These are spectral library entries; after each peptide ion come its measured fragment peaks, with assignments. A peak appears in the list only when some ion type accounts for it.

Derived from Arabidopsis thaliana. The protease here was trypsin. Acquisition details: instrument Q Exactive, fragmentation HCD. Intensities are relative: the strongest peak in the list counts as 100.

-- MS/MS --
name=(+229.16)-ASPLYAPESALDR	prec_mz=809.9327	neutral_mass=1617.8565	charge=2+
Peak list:
230.169   100 <whole tag>
175.118   96 <y1>
388.238   58 <b2>
301.206   52 <b1>
832.476   48 <b6>
761.437   46 <b5>
1231.625   44 <y11>
598.374   34 <b4>
273.211   32 <a1>
787.395   29 <y7>
360.243   26 <a2>
858.427   22 <y8>
1319.661   20 <y12 M+1>
1318.659   20 <y12>
561.299   20 <y5>
1021.484   18 <y9>
136.075   14 <imm Y>
P(correct): 99%

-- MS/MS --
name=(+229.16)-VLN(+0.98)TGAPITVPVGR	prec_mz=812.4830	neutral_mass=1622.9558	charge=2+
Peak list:
230.169   100 <whole tag>
1067.617   53 <y11>
786.453   42 <b6>
557.347   42 <b3>
329.237   38 <b1>
301.243   33 <a1>
1295.742   32 <y13>
428.258   28 <y4>
175.118   25 <y1>
838.512   25 <y8>
1182.638   21 <y12>
715.418   21 <b5>
294.180   20 <internal PIT-18>
411.235   16 <y4-17>
966.574   13 <y10>
442.323   13 <b2>
758.463   13 <a6>
1079.627   12 <b9-18>
803.472   11 <p-18^2>
197.128   10 <internal VP>
169.133   10 <internal VP-28>
787.445   10 <b6 M+1>
1097.635   9 <b9>
1196.700   9 <b10>
312.191   8 <internal PIT>
P(correct): 99%